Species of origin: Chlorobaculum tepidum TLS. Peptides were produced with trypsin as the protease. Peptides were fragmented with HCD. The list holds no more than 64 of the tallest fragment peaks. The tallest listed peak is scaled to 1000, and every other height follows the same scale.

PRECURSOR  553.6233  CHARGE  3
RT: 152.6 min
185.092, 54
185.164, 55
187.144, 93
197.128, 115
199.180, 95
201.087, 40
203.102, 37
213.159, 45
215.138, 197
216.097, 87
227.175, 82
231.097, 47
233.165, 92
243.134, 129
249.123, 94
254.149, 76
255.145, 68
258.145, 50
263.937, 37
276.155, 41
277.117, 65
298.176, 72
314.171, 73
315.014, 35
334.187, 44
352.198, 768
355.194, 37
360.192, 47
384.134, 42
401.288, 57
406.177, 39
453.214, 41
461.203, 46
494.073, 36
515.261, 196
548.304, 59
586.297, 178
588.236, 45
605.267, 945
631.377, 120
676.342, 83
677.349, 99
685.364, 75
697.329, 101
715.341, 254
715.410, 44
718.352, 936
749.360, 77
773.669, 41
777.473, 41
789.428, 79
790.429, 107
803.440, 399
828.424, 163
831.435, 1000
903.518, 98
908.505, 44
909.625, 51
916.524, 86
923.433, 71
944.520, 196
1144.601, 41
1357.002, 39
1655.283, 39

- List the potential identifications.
  RFGEDLLLEAYPVH
How sure: 0.99
Lower-ranked matches: none in contention

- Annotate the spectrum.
  int(PV) at 197.128 | int(LL-CO) at 199.180 | int(EA) at 201.087 | int(LE-CO) at 215.138 | int(LL) at 227.175 | int(LE) at 243.134 | y2 at 255.145 | int(LEA) at 314.171 | y3-H2O at 334.187 | y3 at 352.198 | int(YPV) at 360.192 | int(EAYP) at 461.203 | y4 at 515.261 | y5 at 586.297 | b5-NH3 at 588.236 | b5 at 605.267 | y6-H2O at 697.329 | y6 at 715.341 | b6 at 718.352 | a7 at 803.440 | y7 at 828.424 | b7 at 831.435 | a8 at 916.524 | b8 at 944.520 | b10 at 1144.601

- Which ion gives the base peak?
  Identity of m/z 831.435: b7 - the first 7 residues (RFGEDLL), charge 1+.

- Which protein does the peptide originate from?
  Riboflavin biosynthesis protein RibD (ribD, Q8KEE2), residues 360 to 373.